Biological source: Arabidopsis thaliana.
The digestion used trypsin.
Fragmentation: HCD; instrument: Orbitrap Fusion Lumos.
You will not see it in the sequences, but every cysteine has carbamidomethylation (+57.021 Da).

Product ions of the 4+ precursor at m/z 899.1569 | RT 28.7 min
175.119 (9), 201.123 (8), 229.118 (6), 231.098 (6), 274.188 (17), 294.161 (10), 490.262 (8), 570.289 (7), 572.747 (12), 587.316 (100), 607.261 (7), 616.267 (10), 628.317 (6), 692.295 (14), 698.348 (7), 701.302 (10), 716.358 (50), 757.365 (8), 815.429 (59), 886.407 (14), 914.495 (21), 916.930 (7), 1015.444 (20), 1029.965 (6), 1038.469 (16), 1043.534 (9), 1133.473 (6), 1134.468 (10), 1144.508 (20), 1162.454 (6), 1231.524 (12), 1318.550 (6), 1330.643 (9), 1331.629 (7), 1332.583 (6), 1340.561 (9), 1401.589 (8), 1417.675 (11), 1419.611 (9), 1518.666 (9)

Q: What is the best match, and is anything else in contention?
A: WGRVEEEEESSTVNEGDDKSGETEVVEPSEVR [confident]

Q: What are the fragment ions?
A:
175.119: y1
201.123: int. TV
229.118: int. VE
231.098: int. ET
274.188: y2
294.161: y5 2+
490.262: y4
570.289: y5-NH3
572.747: b9 2+
587.316: y5
607.261: b10-H2O 2+
616.267: b10 2+
628.317: b5
698.348: y6-H2O
701.302: b12-H2O 2+
716.358: y6
757.365: b6
815.429: y7
886.407: b7
914.495: y8
916.930: y17 2+
1015.444: b8
1029.965: y19-NH3 2+
1038.469: y19 2+
1043.534: y9
1144.508: b9
1231.524: b10
1318.550: b11
1330.643: y12
1340.561: b24 2+
1401.589: b12-H2O
1417.675: y13
1419.611: b12
1518.666: b13

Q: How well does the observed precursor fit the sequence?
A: Error +1.7 ppm vs. calculated m/z 899.1554.

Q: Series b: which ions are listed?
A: b5, b6, b7, b8, b9, b10, b11, b12, b13 and b24.

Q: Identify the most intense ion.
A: m/z 587.316 is due to y5, that is, the last 5 residues (PSEVR), charge 1+.